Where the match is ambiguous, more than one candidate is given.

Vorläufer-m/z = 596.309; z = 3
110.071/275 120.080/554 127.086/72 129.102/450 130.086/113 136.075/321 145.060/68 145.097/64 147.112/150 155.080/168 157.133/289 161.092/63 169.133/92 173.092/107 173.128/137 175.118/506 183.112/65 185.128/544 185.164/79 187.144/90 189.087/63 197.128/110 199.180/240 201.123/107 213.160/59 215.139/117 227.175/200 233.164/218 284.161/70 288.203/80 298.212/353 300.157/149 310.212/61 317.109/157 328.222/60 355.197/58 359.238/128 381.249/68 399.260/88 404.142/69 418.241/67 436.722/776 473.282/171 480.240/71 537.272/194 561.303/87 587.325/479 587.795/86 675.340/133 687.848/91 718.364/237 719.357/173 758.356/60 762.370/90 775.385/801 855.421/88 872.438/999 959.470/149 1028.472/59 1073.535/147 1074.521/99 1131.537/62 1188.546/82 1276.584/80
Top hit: IAILTSGGDSPGMNNAIR (98%)
Elemental formula: C74H127N23O26S; Monoisotopic mass: 1785.9043 Da; Bonds covered: 12 of 17; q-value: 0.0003; Stretches of unproven order: I1-A2, L4-S6, G7-D9
Annotated peaks: 127.086 -> internal-PG-CO, 145.060 -> internal-SG, 155.080 -> internal-PG, 157.133 -> a2, 161.092 -> internal-TS-CO, 175.118 -> y1, 185.128 -> b2, 187.144 -> internal-LT-CO, 189.087 -> internal-TS, 197.128 -> internal-LT-H2O, 199.180 -> internal-IL-CO, 215.139 -> internal-LT, 227.175 -> internal-IL, 288.203 -> y2, 298.212 -> b3, 310.212 -> internal-ILT-H2O, 317.109 -> internal-SGGD, 328.222 -> internal-ILT, 359.238 -> y3, 399.260 -> internal-AILT, 436.722 -> y8²⁺, 473.282 -> y4, 480.240 -> y9²⁺, 587.325 -> y5, 718.364 -> y6, 758.356 -> y7-NH3, 775.385 -> y7, 872.438 -> y8, 959.470 -> y9, 1188.546 -> y12

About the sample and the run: Digestion protease: trypsin. MS/MS on Orbitrap Exploris 480, fragmentation by HCD.